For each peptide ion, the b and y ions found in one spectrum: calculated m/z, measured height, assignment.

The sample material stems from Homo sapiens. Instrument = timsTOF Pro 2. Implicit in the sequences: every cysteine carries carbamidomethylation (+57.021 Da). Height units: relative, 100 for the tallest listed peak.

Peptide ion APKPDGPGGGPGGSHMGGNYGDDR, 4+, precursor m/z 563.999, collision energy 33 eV
290.146 65 y2+
297.192 25 b3+
313.132 14 y5++
332.177 17 b7++
360.687 12 b8++
389.198 12 b9++
394.245 15 b4+
398.665 14 y7++
405.173 22 y3+
462.194 41 y4+
466.235 4 b11++
509.272 24 b5+
523.257 5 b13++
561.225 23 y10++
566.293 86 b6+
566.773 18 b14++
604.741 15 y11++
625.258 26 y5+
633.252 14 y12++
635.302 17 b15++
661.763 37 y13++
710.289 63 y14++
720.367 12 b8+
738.800 52 y15++
739.301 35 y6+
767.310 13 y16++
777.389 9 b9+
795.821 28 y17++
796.322 76 y7+
834.410 27 b10+
844.348 6 y18++
853.344 100 y8+
872.858 8 y19++
930.372 31 y20++
984.384 60 y9+
988.485 10 b12+
1121.443 14 y10+
1132.538 6 b14+
1208.475 14 y11+
1265.496 7 y12+
1322.518 16 y13+
1419.571 4 y14+
1476.592 4 y15+
1590.635 10 y17+

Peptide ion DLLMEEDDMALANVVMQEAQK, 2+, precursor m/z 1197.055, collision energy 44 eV
275.171 10 y2+
346.208 53 y3+
473.243 100 b4+
475.251 50 y4+
602.285 98 b5+
603.310 73 y5+
731.328 43 b6+
734.350 69 y6+
833.419 23 y7+
846.355 57 b7+
932.487 41 y8+
961.382 58 b8+
1046.530 72 y9+
1092.422 9 b9+
1117.567 42 y10+
1163.459 53 b10+
1230.651 42 y11+
1276.544 36 b11+
1301.688 47 y12+
1347.581 37 b12+
1461.624 32 b13+
1560.692 30 b14+

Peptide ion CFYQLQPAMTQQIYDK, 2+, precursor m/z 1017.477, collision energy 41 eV
308.106 43 b2+
425.203 35 y3+
471.170 100 b3+
599.228 12 b4+
666.346 13 y5+
712.312 39 b5+
794.404 36 y6+
840.371 61 b6+
895.452 28 y7+
1008.461 26 b8+
1026.492 19 y8+
1139.501 29 b9+
1194.582 5 y10+
1322.641 13 y11+
1435.725 6 y12+